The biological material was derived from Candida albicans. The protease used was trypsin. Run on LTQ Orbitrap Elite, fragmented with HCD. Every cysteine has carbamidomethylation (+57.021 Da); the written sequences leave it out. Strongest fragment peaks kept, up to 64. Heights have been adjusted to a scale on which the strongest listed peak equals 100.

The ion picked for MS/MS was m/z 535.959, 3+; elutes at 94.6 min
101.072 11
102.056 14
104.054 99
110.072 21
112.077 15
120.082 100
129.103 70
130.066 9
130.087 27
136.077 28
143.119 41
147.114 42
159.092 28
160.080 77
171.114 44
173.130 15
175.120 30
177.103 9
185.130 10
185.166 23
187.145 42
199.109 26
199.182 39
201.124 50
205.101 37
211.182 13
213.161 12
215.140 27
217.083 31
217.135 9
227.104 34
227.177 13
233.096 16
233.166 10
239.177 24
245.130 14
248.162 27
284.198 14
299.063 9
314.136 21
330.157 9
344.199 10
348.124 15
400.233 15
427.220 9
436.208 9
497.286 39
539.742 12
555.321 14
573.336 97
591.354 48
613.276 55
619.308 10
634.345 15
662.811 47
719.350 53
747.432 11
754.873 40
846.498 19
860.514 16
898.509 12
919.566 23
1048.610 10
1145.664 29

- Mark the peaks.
  y1 147.11; y2 248.16; y5 591.35; y8 919.57; y9 1048.61; y10 1145.66; y10++ 573.34; b2 233.10; b3 348.12; y1-H2O 129.10; y1-NH3 130.09; a2 205.10; int. PES 314.14; int. PFV 344.20; int. TDIP 427.22; int. PESLK 555.32; immonium E 102.06; immonium M 104.05; immonium F 120.08

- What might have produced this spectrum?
  1) MTDIPESLKPFVTK [firm]

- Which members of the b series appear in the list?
  b2 and b3.

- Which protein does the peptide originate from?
  D-arabinono-1,4-lactone oxidase (ALO1, O93852), residues 1 to 14.

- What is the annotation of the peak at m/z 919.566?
  The peak at m/z 919.566 is y8: the last 8 residues (SLKPFVTK), charge 1+.

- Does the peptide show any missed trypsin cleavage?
  None present.